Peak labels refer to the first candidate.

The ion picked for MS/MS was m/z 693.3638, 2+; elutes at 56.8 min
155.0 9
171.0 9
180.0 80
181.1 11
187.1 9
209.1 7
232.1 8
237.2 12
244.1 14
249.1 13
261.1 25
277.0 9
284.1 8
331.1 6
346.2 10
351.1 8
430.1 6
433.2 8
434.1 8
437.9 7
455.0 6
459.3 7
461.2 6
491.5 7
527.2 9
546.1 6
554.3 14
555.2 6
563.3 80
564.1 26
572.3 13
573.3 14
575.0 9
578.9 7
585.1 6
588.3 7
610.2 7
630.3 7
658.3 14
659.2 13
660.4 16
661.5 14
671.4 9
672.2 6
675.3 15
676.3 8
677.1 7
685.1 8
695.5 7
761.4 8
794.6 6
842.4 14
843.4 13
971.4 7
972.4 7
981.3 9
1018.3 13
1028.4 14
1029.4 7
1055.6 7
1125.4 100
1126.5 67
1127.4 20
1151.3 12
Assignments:
1125.4 → y11
563.3 → y11 2+
1126.5 → y11 iso1
261.1 → b2
1028.4 → y10
842.4 → y8
554.3 → y5-H2O or y11-H2O 2+
572.3 → y5
346.2 → y3
671.4 → y6
232.1 → y2
1029.4 → y10 iso1
459.3 → y4
971.4 → y9
Candidates:
  LM(+15.99)PGEGNVLINGR | 99%
PTMs: oxidation on M2
Chemical formula: C58H100N18O19S
Backbone bonds with an ion: 9 of 12
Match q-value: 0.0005
Protein match: Small ribosomal subunit protein uS9 (rpsI, D6GR80)
Location: 21-33
Organism: Filifactor alocis

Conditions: The origin of the sample is Filifactor alocis. Sample details: material: cells; medium: fastidious anaerobe agar; time: 3 days; extract: tryptic digest (PreOmics iST). The peptides result from digestion with trypsin. Instrument: Orbitrap Fusion (fragmentation by HCD). Fragments were measured at unit resolution, so match them within 0.5 m/z.